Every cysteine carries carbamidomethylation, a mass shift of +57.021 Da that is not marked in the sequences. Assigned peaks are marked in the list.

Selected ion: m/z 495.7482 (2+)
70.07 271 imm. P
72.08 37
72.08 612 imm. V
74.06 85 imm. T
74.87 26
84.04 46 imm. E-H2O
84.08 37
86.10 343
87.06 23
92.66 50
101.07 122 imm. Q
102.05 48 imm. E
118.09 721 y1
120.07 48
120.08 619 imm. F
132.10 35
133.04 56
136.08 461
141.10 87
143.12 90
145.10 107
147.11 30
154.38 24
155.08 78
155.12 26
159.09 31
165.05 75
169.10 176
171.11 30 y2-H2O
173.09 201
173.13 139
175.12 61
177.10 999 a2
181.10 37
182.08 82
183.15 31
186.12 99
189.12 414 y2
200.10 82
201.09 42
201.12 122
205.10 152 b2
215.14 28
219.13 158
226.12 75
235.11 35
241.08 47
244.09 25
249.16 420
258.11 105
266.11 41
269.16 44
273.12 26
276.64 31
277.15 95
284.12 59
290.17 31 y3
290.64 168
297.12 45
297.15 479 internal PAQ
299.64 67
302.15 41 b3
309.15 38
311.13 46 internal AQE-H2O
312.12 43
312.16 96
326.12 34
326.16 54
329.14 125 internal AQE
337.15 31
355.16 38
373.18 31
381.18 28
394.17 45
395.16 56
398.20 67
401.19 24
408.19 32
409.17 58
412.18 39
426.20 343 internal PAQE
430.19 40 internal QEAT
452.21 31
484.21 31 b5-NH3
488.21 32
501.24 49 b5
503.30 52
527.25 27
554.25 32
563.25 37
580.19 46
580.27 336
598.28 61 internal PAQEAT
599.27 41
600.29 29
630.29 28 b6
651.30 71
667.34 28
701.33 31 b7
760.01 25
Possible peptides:
#1 GFPAQEATAV 99%
Monoisotopic mass: 989.4818 Da
Precursor error: +0.0 ppm
Matched intensity: 49%
Bond coverage: 7 of 9
Source protein: Mucin-5B (MUC5B, Q9HC84)
Protein positions: 5753-5762
Species: Homo sapiens

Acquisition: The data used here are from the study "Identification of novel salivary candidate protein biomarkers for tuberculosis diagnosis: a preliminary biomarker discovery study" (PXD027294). The sample originates from Homo sapiens. Proteins were proteolysed with trypsin. MS instrument: Q Exactive | fragmentation: HCD.